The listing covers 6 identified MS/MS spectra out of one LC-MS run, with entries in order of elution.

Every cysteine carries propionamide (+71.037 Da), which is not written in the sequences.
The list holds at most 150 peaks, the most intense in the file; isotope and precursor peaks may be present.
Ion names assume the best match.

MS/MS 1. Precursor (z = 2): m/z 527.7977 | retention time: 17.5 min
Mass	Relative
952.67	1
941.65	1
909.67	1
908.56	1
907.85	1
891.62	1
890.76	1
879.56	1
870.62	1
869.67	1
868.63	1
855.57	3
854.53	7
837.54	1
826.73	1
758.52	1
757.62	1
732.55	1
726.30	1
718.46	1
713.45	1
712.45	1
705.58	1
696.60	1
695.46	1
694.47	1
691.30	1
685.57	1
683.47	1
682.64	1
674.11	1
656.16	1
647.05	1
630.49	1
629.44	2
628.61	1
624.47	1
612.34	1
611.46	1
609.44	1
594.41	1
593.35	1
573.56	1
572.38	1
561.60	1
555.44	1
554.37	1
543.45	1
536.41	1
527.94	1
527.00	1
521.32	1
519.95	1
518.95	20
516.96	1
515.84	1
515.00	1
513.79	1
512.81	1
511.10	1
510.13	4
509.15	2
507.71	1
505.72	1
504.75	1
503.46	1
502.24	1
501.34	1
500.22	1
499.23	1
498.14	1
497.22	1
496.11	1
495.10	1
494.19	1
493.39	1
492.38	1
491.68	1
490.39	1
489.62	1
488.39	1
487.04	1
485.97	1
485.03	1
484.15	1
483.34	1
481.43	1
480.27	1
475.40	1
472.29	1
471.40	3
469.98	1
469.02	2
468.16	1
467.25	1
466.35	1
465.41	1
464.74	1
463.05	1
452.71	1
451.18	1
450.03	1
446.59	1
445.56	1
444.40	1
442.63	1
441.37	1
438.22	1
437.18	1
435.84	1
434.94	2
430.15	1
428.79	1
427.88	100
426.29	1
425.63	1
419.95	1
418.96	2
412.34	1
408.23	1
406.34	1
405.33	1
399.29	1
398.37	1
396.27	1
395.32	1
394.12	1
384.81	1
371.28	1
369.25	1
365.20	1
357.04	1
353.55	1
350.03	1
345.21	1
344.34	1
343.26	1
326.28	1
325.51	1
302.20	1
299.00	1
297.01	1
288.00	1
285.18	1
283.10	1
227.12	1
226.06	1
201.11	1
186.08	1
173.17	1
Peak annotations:
m/z 418.96: y9-H2O^2
m/z 427.88: y9^2
m/z 471.40: y10^2
m/z 518.95: p-H2O^2
m/z 629.44: y7
m/z 630.49: y7 iso1
m/z 854.53: y9
m/z 855.57: y9 iso1
Proposed peptide: LSPQGAGTPVK
ID confidence: 0.99
Molecular formula: C46H79N13O15
Precursor mass error: -1.0 ppm
Intensity explained: 72%
Bond coverage: 3 of 10

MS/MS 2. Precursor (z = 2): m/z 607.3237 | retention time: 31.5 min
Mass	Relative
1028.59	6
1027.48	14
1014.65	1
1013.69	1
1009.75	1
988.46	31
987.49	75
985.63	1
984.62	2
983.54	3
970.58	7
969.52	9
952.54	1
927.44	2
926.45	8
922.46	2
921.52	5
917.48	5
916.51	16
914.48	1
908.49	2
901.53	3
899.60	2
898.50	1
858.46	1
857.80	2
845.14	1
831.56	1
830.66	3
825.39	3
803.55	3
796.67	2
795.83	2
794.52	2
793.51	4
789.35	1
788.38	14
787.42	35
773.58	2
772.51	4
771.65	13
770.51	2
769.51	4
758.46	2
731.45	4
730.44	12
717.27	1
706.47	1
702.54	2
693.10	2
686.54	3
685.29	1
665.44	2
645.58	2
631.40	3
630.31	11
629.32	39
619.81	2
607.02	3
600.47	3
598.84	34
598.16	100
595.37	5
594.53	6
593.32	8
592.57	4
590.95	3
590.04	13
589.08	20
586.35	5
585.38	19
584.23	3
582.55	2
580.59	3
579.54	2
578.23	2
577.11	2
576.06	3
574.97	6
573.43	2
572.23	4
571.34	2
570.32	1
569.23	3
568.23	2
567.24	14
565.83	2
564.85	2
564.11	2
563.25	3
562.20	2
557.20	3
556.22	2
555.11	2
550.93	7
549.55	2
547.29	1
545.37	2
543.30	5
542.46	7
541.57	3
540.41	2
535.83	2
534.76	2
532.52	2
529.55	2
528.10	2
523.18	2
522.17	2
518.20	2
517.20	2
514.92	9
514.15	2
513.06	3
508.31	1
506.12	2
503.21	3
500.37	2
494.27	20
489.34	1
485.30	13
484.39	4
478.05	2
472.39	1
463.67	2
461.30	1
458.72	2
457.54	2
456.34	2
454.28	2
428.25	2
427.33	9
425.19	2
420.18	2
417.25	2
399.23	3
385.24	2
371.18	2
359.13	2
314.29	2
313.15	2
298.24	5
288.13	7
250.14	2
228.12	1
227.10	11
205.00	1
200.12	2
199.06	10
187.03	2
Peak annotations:
m/z 199.06: a2
m/z 227.10: b2
m/z 298.24: b3
m/z 427.33: b4
m/z 428.25: b4 iso1
m/z 456.34: a5
m/z 484.39: b5
m/z 485.30: y9-H2O^2
m/z 494.27: y9^2
m/z 585.38: b6
m/z 586.35: b6 iso1
m/z 598.16: p-H2O^2
m/z 629.32: y5
m/z 630.31: y5 iso1
m/z 730.44: y6
m/z 731.45: y6 iso1
m/z 787.42: y7
m/z 788.38: y7 iso1
m/z 908.49: b9-H2O
m/z 916.51: y8
m/z 917.48: y8 iso1
m/z 926.45: b9
m/z 927.44: b9 iso1
m/z 969.52: y9-H2O
m/z 970.58: y9-H2O iso1
m/z 987.49: y9
m/z 988.46: y9 iso1
Proposed peptide: IIAEGTPDEIR
ID confidence: 0.99
Molecular formula: C52H88N14O19
Precursor mass error: -1.8 ppm
Intensity explained: 54%
Bond coverage: 6 of 10

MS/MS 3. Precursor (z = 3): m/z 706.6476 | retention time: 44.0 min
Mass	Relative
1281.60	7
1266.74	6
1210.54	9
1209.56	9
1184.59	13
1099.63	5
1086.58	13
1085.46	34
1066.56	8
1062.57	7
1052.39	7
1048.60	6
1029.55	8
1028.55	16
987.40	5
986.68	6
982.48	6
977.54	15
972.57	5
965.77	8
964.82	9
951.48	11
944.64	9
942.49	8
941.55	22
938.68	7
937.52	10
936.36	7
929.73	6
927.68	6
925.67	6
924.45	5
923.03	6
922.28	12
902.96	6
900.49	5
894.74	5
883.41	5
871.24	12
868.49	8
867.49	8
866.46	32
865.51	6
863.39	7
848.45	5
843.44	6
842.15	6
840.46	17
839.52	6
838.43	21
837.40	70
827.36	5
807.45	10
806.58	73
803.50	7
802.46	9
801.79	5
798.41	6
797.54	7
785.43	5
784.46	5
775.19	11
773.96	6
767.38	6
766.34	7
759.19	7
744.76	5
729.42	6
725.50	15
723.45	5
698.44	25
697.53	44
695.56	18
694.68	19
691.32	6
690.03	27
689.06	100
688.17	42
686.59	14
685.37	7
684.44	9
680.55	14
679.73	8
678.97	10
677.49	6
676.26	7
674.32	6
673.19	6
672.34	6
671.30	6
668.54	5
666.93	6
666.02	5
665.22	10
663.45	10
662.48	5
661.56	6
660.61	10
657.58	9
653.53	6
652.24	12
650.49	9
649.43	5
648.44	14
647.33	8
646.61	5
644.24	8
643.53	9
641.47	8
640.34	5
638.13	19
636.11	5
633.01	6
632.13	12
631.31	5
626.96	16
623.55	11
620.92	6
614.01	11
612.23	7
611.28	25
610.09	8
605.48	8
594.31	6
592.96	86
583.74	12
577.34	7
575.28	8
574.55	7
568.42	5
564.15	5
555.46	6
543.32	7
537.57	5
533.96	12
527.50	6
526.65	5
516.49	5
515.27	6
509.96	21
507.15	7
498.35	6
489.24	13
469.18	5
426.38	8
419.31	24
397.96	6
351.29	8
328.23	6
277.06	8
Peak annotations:
m/z 419.31: y7^2
m/z 489.24: b4-H2O
m/z 507.15: b4
m/z 533.96: b9^2
m/z 592.96: y5
m/z 626.96: y11^2
m/z 806.58: y14^2
m/z 837.40: y7
m/z 838.43: y7 iso1
m/z 840.46: b15^2
m/z 866.46: b7
m/z 867.49: b7 iso1
m/z 871.24: y15^2
m/z 922.28: b16^2
m/z 937.52: b8
m/z 938.68: b8 iso1
m/z 944.64: y16^2
m/z 977.54: b17-H2O^2
m/z 1052.39: y9
m/z 1066.56: b9
m/z 1281.60: b11
Proposed peptide: ETFEPYVAESQPM(ox)PGYEK
ID confidence: 0.99
Molecular formula: C95H136N20O33S
Precursor mass error: -4.2 ppm
Intensity explained: 27%
Bond coverage: 10 of 17

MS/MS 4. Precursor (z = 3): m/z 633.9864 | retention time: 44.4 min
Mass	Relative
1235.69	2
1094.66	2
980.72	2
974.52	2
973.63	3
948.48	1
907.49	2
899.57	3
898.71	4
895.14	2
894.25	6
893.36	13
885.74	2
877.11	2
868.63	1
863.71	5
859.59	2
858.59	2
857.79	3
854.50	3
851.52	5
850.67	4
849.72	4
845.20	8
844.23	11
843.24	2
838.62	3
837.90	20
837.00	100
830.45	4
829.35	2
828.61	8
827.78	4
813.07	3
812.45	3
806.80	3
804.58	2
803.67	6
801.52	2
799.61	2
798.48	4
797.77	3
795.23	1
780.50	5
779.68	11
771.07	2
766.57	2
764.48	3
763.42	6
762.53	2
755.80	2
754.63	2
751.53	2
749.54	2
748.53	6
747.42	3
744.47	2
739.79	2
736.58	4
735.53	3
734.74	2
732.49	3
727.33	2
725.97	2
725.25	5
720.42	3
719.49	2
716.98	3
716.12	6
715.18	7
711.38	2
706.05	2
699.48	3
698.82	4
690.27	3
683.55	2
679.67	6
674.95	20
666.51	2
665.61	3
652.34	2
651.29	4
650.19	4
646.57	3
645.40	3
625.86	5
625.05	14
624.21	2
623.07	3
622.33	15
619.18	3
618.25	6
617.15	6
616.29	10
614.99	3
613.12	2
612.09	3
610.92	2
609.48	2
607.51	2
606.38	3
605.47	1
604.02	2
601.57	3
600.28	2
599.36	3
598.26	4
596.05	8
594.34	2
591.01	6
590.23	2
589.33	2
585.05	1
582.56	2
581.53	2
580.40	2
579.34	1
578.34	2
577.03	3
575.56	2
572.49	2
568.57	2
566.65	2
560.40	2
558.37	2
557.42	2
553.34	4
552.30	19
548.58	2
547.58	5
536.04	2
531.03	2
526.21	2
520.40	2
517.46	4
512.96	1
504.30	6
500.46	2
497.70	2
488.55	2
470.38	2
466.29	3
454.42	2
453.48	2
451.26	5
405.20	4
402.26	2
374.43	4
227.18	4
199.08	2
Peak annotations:
m/z 405.20: b3
m/z 451.26: y3
m/z 504.30: b4
m/z 552.30: y4
m/z 553.34: y4 iso1
m/z 674.95: b12^2
m/z 720.42: b6
m/z 779.68: y6
m/z 780.50: y6 iso1
m/z 907.49: y7
Proposed peptide: LYQVSEEGSQNITYIR
ID confidence: 0.99
Molecular formula: C83H130N22O29
Precursor mass error: -0.0 ppm
Intensity explained: 12%
Bond coverage: 7 of 15

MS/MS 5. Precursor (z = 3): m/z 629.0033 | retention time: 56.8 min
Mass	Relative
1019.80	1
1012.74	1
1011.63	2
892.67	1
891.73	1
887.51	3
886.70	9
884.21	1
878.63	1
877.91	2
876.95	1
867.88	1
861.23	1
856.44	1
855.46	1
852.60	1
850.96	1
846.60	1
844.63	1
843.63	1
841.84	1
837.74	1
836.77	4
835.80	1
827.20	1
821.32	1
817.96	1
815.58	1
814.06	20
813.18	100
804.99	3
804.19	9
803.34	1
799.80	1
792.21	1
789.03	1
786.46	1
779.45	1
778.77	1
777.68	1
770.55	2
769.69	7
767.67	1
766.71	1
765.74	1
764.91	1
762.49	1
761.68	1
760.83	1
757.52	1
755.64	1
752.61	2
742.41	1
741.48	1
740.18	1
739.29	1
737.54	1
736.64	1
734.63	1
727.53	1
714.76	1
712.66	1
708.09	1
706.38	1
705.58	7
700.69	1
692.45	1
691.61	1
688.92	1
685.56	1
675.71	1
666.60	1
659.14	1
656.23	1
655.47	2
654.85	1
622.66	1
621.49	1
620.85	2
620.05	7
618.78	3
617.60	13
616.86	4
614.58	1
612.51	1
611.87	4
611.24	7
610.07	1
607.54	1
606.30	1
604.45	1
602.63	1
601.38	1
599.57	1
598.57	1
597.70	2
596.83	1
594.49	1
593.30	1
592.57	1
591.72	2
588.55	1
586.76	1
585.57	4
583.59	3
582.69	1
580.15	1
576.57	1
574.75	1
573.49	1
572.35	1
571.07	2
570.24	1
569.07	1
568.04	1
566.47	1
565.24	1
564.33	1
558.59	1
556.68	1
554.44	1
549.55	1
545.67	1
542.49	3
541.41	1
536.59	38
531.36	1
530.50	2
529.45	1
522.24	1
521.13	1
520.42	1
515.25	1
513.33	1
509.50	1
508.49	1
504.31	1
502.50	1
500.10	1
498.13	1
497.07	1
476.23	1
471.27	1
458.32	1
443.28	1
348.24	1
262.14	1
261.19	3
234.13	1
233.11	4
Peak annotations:
m/z 233.11: a2
m/z 261.19: b2
m/z 536.59: y14-H2O^3
m/z 542.49: y14^3
m/z 804.19: y14-H2O^2
m/z 813.18: y14^2
m/z 886.70: y15^2
Proposed peptide: LFSQTDSLFLKEEISK
ID confidence: 0.99
Molecular formula: C86H137N19O28
Precursor mass error: +0.0 ppm
Intensity explained: 45%
Bond coverage: 2 of 15

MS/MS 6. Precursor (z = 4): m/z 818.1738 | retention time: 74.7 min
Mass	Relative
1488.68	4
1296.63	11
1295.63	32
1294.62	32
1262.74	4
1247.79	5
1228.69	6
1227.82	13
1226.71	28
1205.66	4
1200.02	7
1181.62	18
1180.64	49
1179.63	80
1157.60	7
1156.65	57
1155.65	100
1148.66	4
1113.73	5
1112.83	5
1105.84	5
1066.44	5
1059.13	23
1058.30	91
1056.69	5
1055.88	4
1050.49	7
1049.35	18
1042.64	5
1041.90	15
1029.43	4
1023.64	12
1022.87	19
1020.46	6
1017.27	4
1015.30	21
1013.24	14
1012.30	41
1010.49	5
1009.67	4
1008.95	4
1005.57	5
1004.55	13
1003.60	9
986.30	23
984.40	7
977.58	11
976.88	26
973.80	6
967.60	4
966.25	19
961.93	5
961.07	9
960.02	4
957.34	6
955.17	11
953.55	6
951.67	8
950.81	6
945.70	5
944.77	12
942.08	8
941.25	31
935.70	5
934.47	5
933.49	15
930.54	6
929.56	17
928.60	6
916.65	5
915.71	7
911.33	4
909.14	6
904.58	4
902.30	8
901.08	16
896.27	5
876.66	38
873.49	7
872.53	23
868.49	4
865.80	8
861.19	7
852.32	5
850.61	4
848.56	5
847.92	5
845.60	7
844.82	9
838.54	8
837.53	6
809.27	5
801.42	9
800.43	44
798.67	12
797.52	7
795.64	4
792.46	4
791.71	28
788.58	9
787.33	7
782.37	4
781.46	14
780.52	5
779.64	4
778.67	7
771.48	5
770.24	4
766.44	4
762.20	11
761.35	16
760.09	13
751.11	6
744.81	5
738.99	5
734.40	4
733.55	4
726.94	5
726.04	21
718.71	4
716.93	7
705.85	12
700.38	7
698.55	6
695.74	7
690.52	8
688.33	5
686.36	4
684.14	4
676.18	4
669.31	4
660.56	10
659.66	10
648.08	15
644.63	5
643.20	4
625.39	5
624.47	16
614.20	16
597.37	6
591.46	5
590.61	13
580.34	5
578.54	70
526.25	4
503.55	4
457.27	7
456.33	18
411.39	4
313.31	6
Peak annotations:
m/z 578.54: y10^2
m/z 760.09: b15^2
m/z 788.58: b16^2
m/z 791.71: y14^2
m/z 844.82: b17^2
m/z 872.53: y7
m/z 873.49: y7 iso1
m/z 876.66: y16^2
m/z 929.56: y8
m/z 930.54: y8 iso1
m/z 933.49: b9
m/z 934.47: b9 iso1
m/z 941.25: y17^2
m/z 966.25: b19^2
m/z 976.88: y18^2
m/z 1012.30: y19^2
m/z 1020.46: b10
m/z 1022.87: b20^2
m/z 1049.35: b21-H2O^2
m/z 1058.30: b21^2
m/z 1148.66: b11
m/z 1155.65: y10
m/z 1156.65: y10 iso1
m/z 1226.71: y11
m/z 1227.82: y11 iso1
m/z 1247.79: b12
Proposed peptide: NLSPGTYSISQVAAEGINQIAPEGPWTVELK
ID confidence: 0.90
Molecular formula: C146H229N37O48
Precursor mass error: +1.4 ppm
Intensity explained: 38%
Bond coverage: 14 of 30

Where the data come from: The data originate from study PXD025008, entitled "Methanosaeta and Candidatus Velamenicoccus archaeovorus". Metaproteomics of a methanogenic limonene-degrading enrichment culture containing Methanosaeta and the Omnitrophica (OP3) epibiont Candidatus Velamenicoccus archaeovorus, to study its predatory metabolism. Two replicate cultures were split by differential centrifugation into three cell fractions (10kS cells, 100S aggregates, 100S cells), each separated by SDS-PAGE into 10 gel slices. The sample: run type: fraction series; organism: Methanosaeta and Candidatus Velamenicoccus archaeovorus (enrichment culture); material: cells; medium: methanogenic medium with limonene as carbon source; fraction: gel slice 01. Digest: trypsin. Instrument and fragmentation method: LTQ Orbitrap Velos, CID. The fragment scans are low resolution (about ±0.5 m/z).